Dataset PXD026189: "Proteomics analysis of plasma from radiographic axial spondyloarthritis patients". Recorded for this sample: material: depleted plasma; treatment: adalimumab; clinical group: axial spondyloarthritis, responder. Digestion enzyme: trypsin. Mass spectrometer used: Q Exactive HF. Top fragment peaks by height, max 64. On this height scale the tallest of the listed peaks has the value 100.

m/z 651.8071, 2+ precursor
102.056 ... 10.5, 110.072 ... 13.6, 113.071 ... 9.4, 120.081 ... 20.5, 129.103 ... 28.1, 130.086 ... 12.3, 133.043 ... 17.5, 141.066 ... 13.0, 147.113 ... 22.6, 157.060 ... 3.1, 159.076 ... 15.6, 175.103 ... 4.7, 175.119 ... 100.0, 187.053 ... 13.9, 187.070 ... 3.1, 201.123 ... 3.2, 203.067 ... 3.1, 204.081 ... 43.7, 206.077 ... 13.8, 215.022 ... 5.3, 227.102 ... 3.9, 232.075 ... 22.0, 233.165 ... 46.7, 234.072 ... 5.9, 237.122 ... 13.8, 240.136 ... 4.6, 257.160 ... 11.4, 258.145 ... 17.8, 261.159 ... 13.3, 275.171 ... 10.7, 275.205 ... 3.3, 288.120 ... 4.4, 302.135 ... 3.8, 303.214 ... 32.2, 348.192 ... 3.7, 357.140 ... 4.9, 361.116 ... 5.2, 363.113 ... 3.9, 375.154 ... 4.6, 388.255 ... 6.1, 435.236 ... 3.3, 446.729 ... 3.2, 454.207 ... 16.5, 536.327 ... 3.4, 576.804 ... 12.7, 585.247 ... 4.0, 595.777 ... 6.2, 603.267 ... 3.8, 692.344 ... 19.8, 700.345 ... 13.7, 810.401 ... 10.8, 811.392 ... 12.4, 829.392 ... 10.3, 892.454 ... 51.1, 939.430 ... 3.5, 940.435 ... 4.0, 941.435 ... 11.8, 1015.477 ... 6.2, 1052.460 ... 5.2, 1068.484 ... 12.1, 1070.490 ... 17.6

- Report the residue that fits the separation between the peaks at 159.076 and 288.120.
  Difference 129.044, in line with glutamate (E) (residue mass 129.043).

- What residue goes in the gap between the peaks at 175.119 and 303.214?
  Gap 128.095: lysine (K), residue mass 128.095.

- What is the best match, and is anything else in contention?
  TGESVEFVC(triox)KR (confidence 0.90)

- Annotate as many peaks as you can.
  y1	175.12
y2	303.21
y3	454.21
y5	700.35
y6	829.39
y8	1015.48
b2	159.08
b3	288.12
b4	375.15
b6	603.27
b2-H2O	141.07
b4-H2O	357.14
b6-H2O	585.25
E immonium	102.06
F immonium	120.08

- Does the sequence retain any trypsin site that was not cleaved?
  Cleavage was missed after K10, for a total of 1.

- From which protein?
  Complement factor H (CFH, P08603), residues 1193 to 1203.

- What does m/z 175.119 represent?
  m/z 175.119 represents y1, namely the last residue (R), charge 1+.